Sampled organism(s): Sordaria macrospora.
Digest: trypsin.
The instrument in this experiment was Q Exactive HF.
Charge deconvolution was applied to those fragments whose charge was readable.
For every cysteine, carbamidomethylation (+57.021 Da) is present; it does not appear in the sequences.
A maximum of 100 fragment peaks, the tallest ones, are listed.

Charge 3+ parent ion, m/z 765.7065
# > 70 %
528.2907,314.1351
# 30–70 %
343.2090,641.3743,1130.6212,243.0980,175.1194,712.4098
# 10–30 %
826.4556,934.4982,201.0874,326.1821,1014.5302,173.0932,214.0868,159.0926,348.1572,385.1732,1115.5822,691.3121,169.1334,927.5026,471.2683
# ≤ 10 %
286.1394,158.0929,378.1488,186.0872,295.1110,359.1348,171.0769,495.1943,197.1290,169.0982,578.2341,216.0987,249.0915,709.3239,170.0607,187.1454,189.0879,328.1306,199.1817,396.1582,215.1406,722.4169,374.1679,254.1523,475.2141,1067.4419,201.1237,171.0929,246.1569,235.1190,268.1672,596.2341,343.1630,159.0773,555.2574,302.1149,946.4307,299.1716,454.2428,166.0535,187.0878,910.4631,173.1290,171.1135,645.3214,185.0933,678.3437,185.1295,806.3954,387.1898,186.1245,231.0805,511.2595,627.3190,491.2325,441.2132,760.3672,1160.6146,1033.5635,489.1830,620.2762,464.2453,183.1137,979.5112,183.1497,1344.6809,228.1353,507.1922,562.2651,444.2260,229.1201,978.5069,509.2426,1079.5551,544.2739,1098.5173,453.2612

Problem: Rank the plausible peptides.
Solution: AEFM(+15.99)TLWDGLTSTNALGQPAR
Probability correct: 99%
Alternatives: n/a

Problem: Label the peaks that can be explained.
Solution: 158.0929 -> y1-NH3, 159.0926 -> immonium W, 169.0982 -> internal PA, 171.0769 -> internal TS-H2O, 171.1135 -> internal GL, 173.0932 -> a2, 175.1194 -> y1, 185.1295 -> internal AL, 186.0872 -> internal NA, 187.1454 -> internal TL-CO, 189.0879 -> internal TS, 197.1290 -> internal TL-H2O, 201.0874 -> b2, 215.1406 -> internal TL, 216.0987 -> internal TN, 231.0805 -> internal M(+15.99)T-H2O, 246.1569 -> y2, 249.0915 -> internal M(+15.99)T, 286.1394 -> internal DGL, 295.1110 -> internal FM(+15.99), 299.1716 -> internal NAL, 302.1149 -> internal WD, 326.1821 -> y3-NH3, 343.2090 -> y3, 348.1572 -> b3, 359.1348 -> internal WDG, 374.1679 -> internal STNA, 378.1488 -> internal FM(+15.99)T-H2O, 387.1898 -> internal DGLT, 396.1582 -> internal FM(+15.99)T, 453.2612 -> y4-H2O, 454.2428 -> y4-NH3, 471.2683 -> y4, 495.1943 -> b4, 509.2426 -> internal FM(+15.99)TL, 511.2595 -> y5-NH3, 528.2907 -> y5, 578.2341 -> b5-H2O, 596.2341 -> b5, 641.3743 -> y6, 645.3214 -> b6-CH4SO, 691.3121 -> b6-H2O, 709.3239 -> b6, 712.4098 -> y7, 826.4556 -> y8, 927.5026 -> y9, 946.4307 -> b8-CH4SO, 1014.5302 -> y10, 1067.4419 -> b9, 1115.5822 -> y11

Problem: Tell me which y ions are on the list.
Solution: y1, y2, y3, y4, y5, y6, y7, y8, y9, y10 and y11.

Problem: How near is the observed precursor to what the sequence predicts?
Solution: Theory gives m/z 765.7073; the error is then -1.1 ppm.

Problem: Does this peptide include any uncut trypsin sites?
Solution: The peptide contains none.

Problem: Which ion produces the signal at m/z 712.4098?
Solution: The peak at m/z 712.4098 is y7: the last 7 residues (ALGQPAR), charge 1+.